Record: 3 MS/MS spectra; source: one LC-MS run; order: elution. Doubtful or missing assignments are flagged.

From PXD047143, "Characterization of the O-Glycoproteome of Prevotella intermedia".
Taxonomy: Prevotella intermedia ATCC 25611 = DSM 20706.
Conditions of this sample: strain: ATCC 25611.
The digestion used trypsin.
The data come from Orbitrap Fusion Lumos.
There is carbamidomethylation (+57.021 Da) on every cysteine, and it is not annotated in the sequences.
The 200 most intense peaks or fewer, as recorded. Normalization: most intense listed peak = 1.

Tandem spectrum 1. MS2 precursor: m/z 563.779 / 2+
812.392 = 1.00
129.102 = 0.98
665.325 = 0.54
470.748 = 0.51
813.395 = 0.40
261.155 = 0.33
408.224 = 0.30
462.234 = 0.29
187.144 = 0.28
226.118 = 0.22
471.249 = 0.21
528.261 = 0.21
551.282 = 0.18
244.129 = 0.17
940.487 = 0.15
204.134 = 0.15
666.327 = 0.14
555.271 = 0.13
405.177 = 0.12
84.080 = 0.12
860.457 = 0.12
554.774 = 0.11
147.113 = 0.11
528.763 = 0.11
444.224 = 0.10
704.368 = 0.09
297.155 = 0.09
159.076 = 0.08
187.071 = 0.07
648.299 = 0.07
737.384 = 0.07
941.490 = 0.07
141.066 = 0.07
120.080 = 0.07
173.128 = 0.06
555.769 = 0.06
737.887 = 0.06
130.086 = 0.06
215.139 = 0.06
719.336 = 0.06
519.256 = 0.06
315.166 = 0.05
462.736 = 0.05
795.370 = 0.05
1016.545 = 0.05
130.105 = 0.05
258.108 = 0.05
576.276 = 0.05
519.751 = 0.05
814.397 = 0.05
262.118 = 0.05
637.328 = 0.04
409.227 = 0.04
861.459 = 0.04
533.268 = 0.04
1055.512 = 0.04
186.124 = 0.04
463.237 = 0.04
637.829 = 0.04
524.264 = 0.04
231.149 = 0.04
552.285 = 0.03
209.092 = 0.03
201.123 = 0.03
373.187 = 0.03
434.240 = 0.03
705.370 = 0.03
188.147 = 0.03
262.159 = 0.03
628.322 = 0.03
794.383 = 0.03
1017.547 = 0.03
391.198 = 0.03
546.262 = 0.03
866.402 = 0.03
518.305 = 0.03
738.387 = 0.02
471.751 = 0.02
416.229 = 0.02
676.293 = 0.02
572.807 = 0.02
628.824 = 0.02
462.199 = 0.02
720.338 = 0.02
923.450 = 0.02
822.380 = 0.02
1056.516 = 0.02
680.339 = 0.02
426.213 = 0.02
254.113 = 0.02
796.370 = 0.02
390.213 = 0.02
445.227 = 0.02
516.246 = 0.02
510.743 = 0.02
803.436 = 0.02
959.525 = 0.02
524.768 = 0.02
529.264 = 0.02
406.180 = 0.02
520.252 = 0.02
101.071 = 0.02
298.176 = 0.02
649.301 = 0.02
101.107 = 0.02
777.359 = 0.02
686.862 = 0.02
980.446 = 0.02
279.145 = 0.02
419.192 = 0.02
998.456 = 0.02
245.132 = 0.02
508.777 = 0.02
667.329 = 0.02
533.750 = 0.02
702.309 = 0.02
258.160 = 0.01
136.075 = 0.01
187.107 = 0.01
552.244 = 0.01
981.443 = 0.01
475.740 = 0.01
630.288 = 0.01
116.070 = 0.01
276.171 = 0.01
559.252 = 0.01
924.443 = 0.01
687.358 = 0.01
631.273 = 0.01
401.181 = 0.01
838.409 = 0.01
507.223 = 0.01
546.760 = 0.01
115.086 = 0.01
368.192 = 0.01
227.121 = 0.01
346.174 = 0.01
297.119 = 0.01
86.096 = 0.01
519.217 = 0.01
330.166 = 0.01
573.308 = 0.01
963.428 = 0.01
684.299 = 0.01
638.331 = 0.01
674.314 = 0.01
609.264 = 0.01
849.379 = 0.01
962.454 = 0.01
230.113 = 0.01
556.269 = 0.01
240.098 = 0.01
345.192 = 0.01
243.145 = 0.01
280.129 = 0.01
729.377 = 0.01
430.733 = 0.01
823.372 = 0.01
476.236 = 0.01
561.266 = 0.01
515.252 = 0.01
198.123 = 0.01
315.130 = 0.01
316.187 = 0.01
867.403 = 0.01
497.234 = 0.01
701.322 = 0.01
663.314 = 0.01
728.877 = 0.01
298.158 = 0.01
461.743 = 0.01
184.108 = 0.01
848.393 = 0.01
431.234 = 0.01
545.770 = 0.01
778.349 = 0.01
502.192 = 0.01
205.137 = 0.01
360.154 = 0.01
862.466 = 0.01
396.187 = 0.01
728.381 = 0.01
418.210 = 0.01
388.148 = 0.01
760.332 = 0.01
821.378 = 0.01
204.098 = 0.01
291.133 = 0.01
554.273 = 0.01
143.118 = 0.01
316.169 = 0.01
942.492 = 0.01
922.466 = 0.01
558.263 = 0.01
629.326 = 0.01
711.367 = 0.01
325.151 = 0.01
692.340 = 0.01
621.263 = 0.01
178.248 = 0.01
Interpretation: ADKFNE[Methyl]FGGK - high, 90%
Matched intensity: 76%; Cleavages seen: 9 of 9; Measured neutral mass: 1125.543 Da
Peak identities: imm K-NH3 84.080, imm K 101.107, imm F 120.080, y1-H2O+ 129.102, y1-NH3+ 130.086, y1-H2O+ isotope 130.105, y1+ 147.113, a2+ 159.076, y2-H2O+ 186.124, b2+ 187.071, y2-NH3+ 187.107, y2+ 204.134, y2+ isotope 205.137, internal-NE[Methyl]-CO 230.113, internal-NE[Methyl]-H2O 240.098, y3-H2O+ 243.145, y3-NH3+ 244.129, y3-NH3+ isotope 245.132, internal-NE[Methyl] 258.108, y3+ 261.155, internal-FN 262.118, y3+ isotope 262.159, internal-KF 276.171, b5-NH3++ 280.129, internal-E[Methyl]F 291.133, b3-H2O+ 297.155, b3-H2O+ isotope 298.158, b3+ 315.166, b3+ isotope 316.169, y4-H2O+ 390.213, y4-NH3+ 391.198, internal-FNE[Methyl] 405.177, internal-FNE[Methyl] isotope 406.180, y4+ 408.224, y4+ isotope 409.227, a4+ 434.240, b4-H2O+ 444.224, b4-H2O+ isotope 445.227, y8-H2O++ 461.743, internal-NE[Methyl]FG 462.199, b4+ 462.234, b4+ isotope 463.237, y8++ 470.748, y8++ isotope 471.249, y8++ 2nd isotope 471.751, y9-H2O++ 519.256, y9-NH3++ 519.751, y9-NH3++ isotope 520.252, y9++ 528.261, y9++ isotope 528.763, y9++ 2nd isotope 529.264, y5-H2O+ 533.268, y5+ 551.282, internal-FNE[Methyl]F 552.244, y5+ isotope 552.285, p-H2O++ 554.774, p-NH3++ 555.271, p-NH3++ isotope 555.769, p-NH3++ 2nd isotope 556.269, b5-H2O+ 558.263, b5-NH3+ 559.252, b5+ 576.276, y6-NH3+ 648.299, y6-NH3+ isotope 649.301, y6+ 665.325, y6+ isotope 666.327, y6+ 2nd isotope 667.329, b6-H2O+ 701.322, b6-NH3+ 702.309, b6+ 719.336, b6+ isotope 720.338, y7-H2O+ 794.383, y7-NH3+ 795.370, y7-NH3+ isotope 796.370, y7+ 812.392, y7+ isotope 813.395, y7+ 2nd isotope 814.397, a7+ 838.409, b7-H2O+ 848.393, b7-NH3+ 849.379, b7+ 866.402, b7+ isotope 867.403, y8+ 940.487, y8+ isotope 941.490, y8+ 2nd isotope 942.492, b9-NH3+ 963.428, b9+ 980.446, b9+ isotope 981.443, y9+ 1055.512, y9+ isotope 1056.516

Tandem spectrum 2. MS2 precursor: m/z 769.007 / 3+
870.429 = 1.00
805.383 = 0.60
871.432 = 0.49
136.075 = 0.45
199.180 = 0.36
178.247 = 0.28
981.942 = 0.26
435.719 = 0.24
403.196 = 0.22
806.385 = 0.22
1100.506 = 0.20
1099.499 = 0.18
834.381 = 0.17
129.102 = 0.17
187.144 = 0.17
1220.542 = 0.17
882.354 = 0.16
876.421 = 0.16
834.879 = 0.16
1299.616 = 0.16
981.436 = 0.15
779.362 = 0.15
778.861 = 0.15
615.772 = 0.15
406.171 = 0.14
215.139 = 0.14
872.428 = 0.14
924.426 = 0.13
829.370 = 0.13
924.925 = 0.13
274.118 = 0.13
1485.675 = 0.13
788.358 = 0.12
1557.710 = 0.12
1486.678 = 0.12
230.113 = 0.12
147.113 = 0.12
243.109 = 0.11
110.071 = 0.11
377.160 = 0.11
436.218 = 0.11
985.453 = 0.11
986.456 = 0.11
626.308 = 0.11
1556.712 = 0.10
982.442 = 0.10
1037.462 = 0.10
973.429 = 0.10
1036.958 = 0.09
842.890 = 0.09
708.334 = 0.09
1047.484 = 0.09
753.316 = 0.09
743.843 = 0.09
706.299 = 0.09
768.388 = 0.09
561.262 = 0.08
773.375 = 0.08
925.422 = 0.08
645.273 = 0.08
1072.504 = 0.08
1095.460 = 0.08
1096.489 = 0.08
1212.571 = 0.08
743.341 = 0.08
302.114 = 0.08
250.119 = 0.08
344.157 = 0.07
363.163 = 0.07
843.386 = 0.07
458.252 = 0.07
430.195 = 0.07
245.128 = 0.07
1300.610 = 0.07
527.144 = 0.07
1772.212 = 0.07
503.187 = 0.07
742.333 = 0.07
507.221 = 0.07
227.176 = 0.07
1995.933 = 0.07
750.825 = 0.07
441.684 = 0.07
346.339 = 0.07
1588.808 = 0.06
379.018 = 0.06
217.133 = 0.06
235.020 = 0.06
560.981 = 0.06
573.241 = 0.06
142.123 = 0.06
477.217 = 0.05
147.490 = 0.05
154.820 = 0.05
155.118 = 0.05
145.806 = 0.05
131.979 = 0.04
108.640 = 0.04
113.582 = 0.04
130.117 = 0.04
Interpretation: LISDYHEVGGYGNAPFNNGEK + an aluminium ion in place of three protons (+23.958 Da) (site open) - high, 90%
Measured neutral mass: 2303.999 Da
Peak identities: imm H 110.071, y1-H2O+ 129.102, imm Y 136.075, y1+ 147.113, a2+ 199.180, b2+ 227.176, internal-GNA 243.109, b6++ 377.160, y7++ 403.196, internal-YGNA 406.171, y4-NH3+ 430.195, b7++ 441.684, internal-SD[Cation:Al]YH 527.144, y5+ 561.262, b13-H2O++ 706.299, y6+ 708.334, b14++ 750.825, b6+ 753.316, y7-NH3+ 788.358, y7+ 805.383, y7+ isotope 806.385, y8+ 876.421, b7+ 882.354, y9-NH3+ 973.429, b8+ 981.436, b8+ isotope 982.442, y10+ 1047.484, b10+ 1095.460

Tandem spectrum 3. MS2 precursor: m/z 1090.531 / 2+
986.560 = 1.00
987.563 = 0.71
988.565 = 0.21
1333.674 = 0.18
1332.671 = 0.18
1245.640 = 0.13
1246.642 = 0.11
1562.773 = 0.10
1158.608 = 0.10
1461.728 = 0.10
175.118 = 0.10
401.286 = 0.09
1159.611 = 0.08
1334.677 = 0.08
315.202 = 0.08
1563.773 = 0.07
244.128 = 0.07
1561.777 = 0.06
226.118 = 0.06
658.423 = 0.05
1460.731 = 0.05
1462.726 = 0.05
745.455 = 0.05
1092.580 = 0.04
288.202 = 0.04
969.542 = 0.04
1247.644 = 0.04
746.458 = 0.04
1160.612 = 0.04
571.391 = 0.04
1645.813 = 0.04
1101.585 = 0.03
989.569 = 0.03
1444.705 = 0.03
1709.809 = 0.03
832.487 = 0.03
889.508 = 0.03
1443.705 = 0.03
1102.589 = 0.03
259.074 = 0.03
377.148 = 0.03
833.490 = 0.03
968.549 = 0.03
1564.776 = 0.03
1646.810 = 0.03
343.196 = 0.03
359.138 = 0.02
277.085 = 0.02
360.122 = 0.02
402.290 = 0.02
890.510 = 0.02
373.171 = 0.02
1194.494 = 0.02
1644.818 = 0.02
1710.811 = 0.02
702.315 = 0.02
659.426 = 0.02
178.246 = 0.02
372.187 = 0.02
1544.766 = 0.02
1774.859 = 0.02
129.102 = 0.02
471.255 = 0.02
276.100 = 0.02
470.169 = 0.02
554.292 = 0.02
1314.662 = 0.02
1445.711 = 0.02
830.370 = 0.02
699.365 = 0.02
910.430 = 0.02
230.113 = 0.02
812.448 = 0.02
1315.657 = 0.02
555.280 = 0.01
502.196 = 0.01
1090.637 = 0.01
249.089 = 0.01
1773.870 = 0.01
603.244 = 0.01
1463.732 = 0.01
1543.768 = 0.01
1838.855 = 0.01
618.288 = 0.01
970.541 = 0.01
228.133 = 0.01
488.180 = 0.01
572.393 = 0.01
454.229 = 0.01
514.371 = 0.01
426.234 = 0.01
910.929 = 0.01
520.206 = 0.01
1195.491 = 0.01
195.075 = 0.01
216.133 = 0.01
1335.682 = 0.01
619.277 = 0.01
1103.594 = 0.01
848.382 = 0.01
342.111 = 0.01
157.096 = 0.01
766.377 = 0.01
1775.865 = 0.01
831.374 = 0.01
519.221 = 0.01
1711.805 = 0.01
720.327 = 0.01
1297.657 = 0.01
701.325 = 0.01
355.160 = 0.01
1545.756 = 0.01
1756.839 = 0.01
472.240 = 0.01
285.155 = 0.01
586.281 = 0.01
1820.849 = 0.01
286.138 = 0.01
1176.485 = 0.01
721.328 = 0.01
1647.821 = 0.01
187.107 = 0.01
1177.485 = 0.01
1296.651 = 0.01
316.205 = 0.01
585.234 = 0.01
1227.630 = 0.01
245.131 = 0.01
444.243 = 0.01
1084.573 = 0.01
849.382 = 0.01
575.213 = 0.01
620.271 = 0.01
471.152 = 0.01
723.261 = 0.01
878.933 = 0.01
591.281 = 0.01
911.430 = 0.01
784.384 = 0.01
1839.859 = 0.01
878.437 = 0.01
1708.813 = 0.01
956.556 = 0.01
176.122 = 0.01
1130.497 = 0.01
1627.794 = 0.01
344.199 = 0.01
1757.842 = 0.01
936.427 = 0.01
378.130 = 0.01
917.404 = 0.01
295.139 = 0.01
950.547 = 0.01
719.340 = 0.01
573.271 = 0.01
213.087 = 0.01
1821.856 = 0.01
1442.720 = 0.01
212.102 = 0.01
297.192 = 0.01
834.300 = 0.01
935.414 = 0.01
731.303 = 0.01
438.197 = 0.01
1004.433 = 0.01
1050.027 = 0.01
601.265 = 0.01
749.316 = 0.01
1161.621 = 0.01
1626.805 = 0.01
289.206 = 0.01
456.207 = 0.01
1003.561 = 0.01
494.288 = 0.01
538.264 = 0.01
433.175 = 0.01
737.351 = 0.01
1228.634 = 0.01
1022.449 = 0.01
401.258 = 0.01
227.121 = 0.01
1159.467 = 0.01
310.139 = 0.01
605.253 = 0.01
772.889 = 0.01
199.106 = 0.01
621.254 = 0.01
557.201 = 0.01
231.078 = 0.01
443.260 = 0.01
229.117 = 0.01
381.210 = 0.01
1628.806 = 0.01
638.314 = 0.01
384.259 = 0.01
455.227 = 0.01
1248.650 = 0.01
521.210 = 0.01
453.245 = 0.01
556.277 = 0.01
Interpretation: VSGVQ[Deamidated]M[Oxidation]TQSSGDPGSSSGILIR - moderate, 75%; VSGVQM[Oxidation]TQ[Deamidated]SSGDPGSSSGILIR - very low, 20%
Same sequence; the site is what is uncertain.
Measured neutral mass: 2179.047 Da
Peak identities (top candidate): internal-GV-CO 129.102, internal-GV 157.096, y1+ 175.118, y1+ isotope 176.122, b2+ 187.107, internal-TQ-H2O 212.102, internal-DP 213.087, a3+ 216.133, b3-H2O+ 226.118, b3-H2O+ isotope 227.121, internal-VQ[Deamidated] 229.117, internal-TQ 230.113, internal-M[Oxidation]T-H2O 231.078, b3+ 244.128, b3+ isotope 245.131, internal-M[Oxidation]T 249.089, internal-Q[Deamidated]M[Oxidation] 277.085, internal-GVQ[Deamidated] 286.138, y2+ 288.202, y2+ isotope 289.206, a4+ 315.202, a4+ isotope 316.205, b4+ 343.196, b4+ isotope 344.199, internal-M[Oxidation]TQ-H2O 359.138, internal-Q[Deamidated]M[Oxidation]T-H2O 360.122, internal-SGVQ[Deamidated] 373.171, internal-M[Oxidation]TQ 377.148, internal-Q[Deamidated]M[Oxidation]T 378.130, y3-NH3+ 384.259, y3+ 401.286, y3+ isotope 402.290, internal-GVQ[Deamidated]M[Oxidation] 433.175, a5+ 444.243, b5-H2O+ 454.229, b5+ 472.240, y4+ 514.371, b6-CH4SO+ 555.280, y5+ 571.391, y5+ isotope 572.393, a6+ 591.281, b6-H2O+ 601.265, b6+ 619.277, y6+ 658.423, y6+ isotope 659.426, b7-H2O+ 702.315, b7+ 720.327, b7+ isotope 721.328, y7+ 745.455, y7+ isotope 746.458, b8-CH4SO+ 784.384, b8-H2O+ 830.370, b8-H2O+ isotope 831.374, y8+ 832.487, y8+ isotope 833.490, b8+ 848.382, b8+ isotope 849.382, y9+ 889.508, y9+ isotope 890.510, y18-H2O++ 910.430, y18-H2O++ isotope 910.929, y18-H2O++ 2nd isotope 911.430, b9-H2O+ 917.404, b9+ 935.414, y10-H2O+ 968.549, y10-NH3+ 969.542, y10-NH3+ isotope 970.541, y10+ 986.560, y10+ isotope 987.563, y10+ 2nd isotope 988.565, y10+ 3rd isotope 989.569, b10-H2O+ 1004.433, b10+ 1022.449, y11+ 1101.585, y11+ isotope 1102.589, y11+ 2nd isotope 1103.594, b12-CH4SO+ 1130.497, y12+ 1158.608, y12+ isotope 1159.611, y12+ 2nd isotope 1160.612, y12+ 3rd isotope 1161.621, b12-H2O+ 1176.485, b12-H2O+ isotope 1177.485, b12+ 1194.494, b12+ isotope 1195.491, y13-H2O+ 1227.630, y13-H2O+ isotope 1228.634, y13+ 1245.640, y13+ isotope 1246.642, y13+ 2nd isotope 1247.644, y13+ 3rd isotope 1248.650, y14-H2O+ 1314.662, y14-H2O+ isotope 1315.657, y14+ 1332.671, y14+ isotope 1333.674, y14+ 2nd isotope 1334.677, y14+ 3rd isotope 1335.682, y15-H2O+ 1442.720, y15-NH3+ 1443.705, y15-NH3+ isotope 1444.705, y15-NH3+ 2nd isotope 1445.711, y15+ 1460.731, y16-H2O+ 1543.768, y16-H2O+ isotope 1544.766, y16-H2O+ 2nd isotope 1545.756, y16+ 1561.777, y16+ isotope 1562.773, y16+ 2nd isotope 1563.773, y16+ 3rd isotope 1564.776, y17-CH4SO+ 1644.818, y17-CH4SO+ isotope 1645.813, y17-CH4SO+ 2nd isotope 1646.810, y17-CH4SO+ 3rd isotope 1647.821, y17+ 1708.813